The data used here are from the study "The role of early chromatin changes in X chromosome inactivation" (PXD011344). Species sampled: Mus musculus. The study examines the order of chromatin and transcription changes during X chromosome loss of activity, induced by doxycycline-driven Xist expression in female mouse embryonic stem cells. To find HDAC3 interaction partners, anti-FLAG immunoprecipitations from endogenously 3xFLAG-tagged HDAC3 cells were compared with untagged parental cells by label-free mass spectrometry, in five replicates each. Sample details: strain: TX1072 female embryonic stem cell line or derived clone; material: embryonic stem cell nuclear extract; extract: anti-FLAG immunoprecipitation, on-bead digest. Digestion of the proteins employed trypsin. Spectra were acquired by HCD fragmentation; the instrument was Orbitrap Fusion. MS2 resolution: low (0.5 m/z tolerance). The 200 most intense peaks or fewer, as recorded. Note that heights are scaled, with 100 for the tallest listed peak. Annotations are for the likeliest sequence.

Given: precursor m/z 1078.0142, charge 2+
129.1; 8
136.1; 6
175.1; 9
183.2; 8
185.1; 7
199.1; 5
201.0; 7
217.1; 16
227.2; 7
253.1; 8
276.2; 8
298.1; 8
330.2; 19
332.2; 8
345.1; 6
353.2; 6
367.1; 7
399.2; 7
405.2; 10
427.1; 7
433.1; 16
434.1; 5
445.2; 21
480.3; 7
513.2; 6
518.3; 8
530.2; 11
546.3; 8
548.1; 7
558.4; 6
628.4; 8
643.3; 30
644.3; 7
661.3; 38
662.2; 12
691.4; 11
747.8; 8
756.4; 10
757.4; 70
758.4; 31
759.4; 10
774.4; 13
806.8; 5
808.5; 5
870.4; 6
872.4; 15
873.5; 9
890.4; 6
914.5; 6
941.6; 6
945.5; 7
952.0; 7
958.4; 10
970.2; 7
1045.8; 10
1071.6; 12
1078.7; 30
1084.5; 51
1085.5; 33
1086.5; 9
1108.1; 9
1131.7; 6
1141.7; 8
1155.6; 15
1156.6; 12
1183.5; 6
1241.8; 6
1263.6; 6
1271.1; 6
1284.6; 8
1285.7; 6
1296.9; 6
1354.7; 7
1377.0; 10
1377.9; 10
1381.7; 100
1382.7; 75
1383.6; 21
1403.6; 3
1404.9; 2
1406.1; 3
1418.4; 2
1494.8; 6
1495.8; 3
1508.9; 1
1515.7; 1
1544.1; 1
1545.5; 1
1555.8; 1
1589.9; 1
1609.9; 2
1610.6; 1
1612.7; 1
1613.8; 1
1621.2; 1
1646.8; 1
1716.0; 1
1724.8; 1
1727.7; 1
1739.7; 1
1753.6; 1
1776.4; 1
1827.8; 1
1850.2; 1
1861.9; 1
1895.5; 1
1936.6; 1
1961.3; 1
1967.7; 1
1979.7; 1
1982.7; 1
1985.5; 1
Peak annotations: {"175.1": "y1+", "276.2": "y2+", "405.2": "y3+", "518.3": "y4+", "757.4": "y7+", "872.4": "y8+", "1084.5": "y10+", "1155.6": "y11+", "1284.6": "y12+", "1381.7": "y13+", "691.4": "y13++", "1494.8": "y14+", "747.8": "y14++", "970.2": "y18++", "217.1": "b2+", "330.2": "b3+", "433.1": "b4+", "546.3": "b5+", "661.3": "b6+", "774.4": "b7+", "1071.6": "b10+", "199.1": "b2-H2O+", "756.4": "b7-H2O+", "1861.9": "b18-H2O+", "643.3": "b6-H2O+ or y12++", "434.1": "b4+ M+1", "662.2": "b6+ M+1", "758.4": "y7+ M+1", "873.5": "y8+ M+1", "1085.5": "y10+ M+1", "1156.6": "y11+ M+1", "1285.7": "y12+ M+1", "1382.7": "y13+ M+1", "1495.8": "y14+ M+1"}
Peptide call: SELCLDLPEAPDDPAALETR
Assignment confidence: 0.99
Modified residues: none | Share of listed intensity explained: 62% | Backbone bonds with an ion: 15 of 19 | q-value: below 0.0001 | Source protein: KN motif and ankyrin repeat domain-containing protein 2 (Kank2, Q8BX02) | Location: 248-267 | Organism: Mus musculus | Measured neutral mass: 2154.014 Da